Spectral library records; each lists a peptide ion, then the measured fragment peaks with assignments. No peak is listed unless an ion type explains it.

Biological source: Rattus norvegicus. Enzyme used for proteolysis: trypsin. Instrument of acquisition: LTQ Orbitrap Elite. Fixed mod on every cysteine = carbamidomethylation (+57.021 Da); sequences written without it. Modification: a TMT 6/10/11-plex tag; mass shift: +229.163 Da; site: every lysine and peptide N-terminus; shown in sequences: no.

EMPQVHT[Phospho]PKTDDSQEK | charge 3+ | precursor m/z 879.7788
110.07	18	imm H
226.12	5	int. PQ
230.17	71	whole tag
331.22	9	a1
359.21	33	b1
376.28	19	y1
462.26	11	a2
490.25	39	b2
505.32	6	y2
517.77	5	b7-H3PO4++
587.31	5	b3
633.38	5	y3
687.37	7	a4
715.36	25	b4
720.41	27	y4
744.41	9	y9-H2O++
753.41	80	y9++
786.43	13	a5
794.93	18	y10-H3PO4++
814.43	26	b5
835.44	16	y5
847.12	100	p-H3PO4+++
863.46	15	y11-H3PO4++
910.48	10	b12-H3PO4++
951.49	14	b6
1025.55	10	y14-H3PO4++
1026.05	17	y14-H3PO4++ M+1
1034.53	47	b7-H3PO4
1051.51	9	y7
1505.83	9	y9
Conf.: 0.99

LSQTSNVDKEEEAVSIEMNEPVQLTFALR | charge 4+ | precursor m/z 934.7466
102.05	21	imm E
104.05	14	imm M
120.08	20	imm F
169.13	25	int. PV-CO
173.13	17	int. SI-CO
175.12	26	y1
197.13	12	int. PV
201.12	12	int. SI
226.08	11	int. NE-H2O
227.10	9	int. EP
230.17	43	whole tag
243.13	8	int. IE
244.09	11	int. NE
246.09	8	int. MN
288.20	8	y2
325.19	18	int. PVQ
343.25	14	b1
359.24	10	y3
375.13	11	int. EMN
430.29	8	b2
506.31	14	y4
522.81	11	y9++
558.34	8	b3
607.36	26	y5
659.40	8	b4
716.41	17	b9++
720.44	26	y6
746.43	8	b5
780.94	16	b10++
845.45	18	b11++
845.96	21	b11++ M+1
848.50	28	y7
909.98	41	b12++
945.50	73	b13++
947.56	14	y8
995.03	42	b14++
1029.54	42	b15-H2O++
1038.55	49	b15++
1044.62	100	y9
1074.56	19	b8
1086.08	13	b16-H2O++
1095.09	10	b16++
1159.61	33	b17++
1173.67	15	y10
1282.15	9	b19++
1287.70	19	y11
Conf.: 0.99

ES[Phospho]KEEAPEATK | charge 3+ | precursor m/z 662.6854
227.10	3	int. PE
230.17	36	whole tag
331.22	4	a1
359.21	6	b1
376.28	12	y1
387.73	4	y5++
428.23	8	b2-H3PO4
457.77	3	b4-H3PO4++
477.32	9	y2
506.76	5	b4++
522.29	17	b5-H3PO4++
548.36	14	y3
557.81	12	b6-H3PO4++
571.28	14	b5++
606.80	7	b6++
630.03	100	p-H3PO4+++
656.68	5	p-H2O+++
670.86	5	b8-H3PO4++
677.40	7	y4
706.38	3	b9-H3PO4++
730.92	7	y9++
765.43	5	y10-H3PO4++
774.46	32	y5
845.49	10	y6
974.54	3	y7
1043.58	3	b5-H3PO4
Conf.: 0.99

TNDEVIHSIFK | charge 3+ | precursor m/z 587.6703
102.05	2	imm E
110.07	37	imm H
120.08	3	imm F
225.10	3	int. HS
230.17	17	whole tag
251.15	1	int. IH
331.22	1	b1
359.25	2	y1-NH3
376.28	100	y1
421.76	3	y5-H2O++
430.76	3	y5++
519.77	2	b7++
523.34	14	y2
554.28	2	b8-H2O++
560.29	8	b3
563.29	2	b8++
636.43	7	y3
661.34	2	a4
689.33	20	b4
723.46	17	y4
760.40	5	a5
788.40	21	b5
860.52	4	y5
873.49	1	a6
901.48	13	b6
Conf.: 0.99